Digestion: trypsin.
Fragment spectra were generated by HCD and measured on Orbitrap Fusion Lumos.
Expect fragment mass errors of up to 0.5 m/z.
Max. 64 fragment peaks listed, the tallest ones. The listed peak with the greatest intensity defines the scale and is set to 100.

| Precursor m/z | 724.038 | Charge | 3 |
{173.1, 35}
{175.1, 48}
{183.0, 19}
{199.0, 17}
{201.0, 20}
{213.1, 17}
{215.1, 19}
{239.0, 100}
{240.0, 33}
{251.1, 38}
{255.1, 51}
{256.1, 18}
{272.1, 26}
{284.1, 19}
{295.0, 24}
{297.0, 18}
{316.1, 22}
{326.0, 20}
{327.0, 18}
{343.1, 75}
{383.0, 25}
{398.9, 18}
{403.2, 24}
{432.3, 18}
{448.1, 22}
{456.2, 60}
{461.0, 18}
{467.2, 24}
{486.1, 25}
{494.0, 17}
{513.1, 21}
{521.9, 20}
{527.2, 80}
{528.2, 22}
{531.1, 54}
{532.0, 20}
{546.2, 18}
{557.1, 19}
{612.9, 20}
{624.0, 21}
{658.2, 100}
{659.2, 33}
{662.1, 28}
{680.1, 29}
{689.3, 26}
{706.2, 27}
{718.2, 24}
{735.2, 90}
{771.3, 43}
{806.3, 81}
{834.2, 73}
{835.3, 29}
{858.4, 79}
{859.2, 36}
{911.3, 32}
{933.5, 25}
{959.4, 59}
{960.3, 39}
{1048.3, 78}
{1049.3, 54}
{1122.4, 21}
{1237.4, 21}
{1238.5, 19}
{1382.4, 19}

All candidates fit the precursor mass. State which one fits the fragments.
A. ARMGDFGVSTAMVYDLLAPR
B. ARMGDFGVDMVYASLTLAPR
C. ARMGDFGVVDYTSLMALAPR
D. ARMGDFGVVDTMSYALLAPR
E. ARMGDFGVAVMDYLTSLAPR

ARMGDFGVVDYTSLMALAPR, listed as C. Ion matches (b and y): 11 for A, 10 for B, 18 for C, 13 for D and 9 for E.

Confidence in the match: very high, 99%
Fragment annotation:
| m/z | ion |
|---|---|
| 175.1 | y1 |
| 272.1 | y2 |
| 326.0 | y3-17 |
| 343.1 | y3 |
| 456.2 | y4 |
| 467.2 | b9^2+ |
| 513.1 | b5-18 |
| 527.2 | y5 |
| 528.2 | y5 13C |
| 531.1 | b5 |
| 532.0 | b5 13C |
| 658.2 | y6 |
| 659.2 | y6 13C |
| 735.2 | b7 |
| 771.3 | y7 |
| 834.2 | b8 |
| 835.3 | b8 13C |
| 858.4 | y8 |
| 859.2 | y8 13C |
| 933.5 | b9 |
| 959.4 | y9 |
| 960.3 | y9 13C |
| 1048.3 | b10 |
| 1049.3 | b10 13C |
| 1122.4 | y10 |
| 1237.4 | y11 |
| 1238.5 | y11 13C |
| 1382.4 | b13-17 |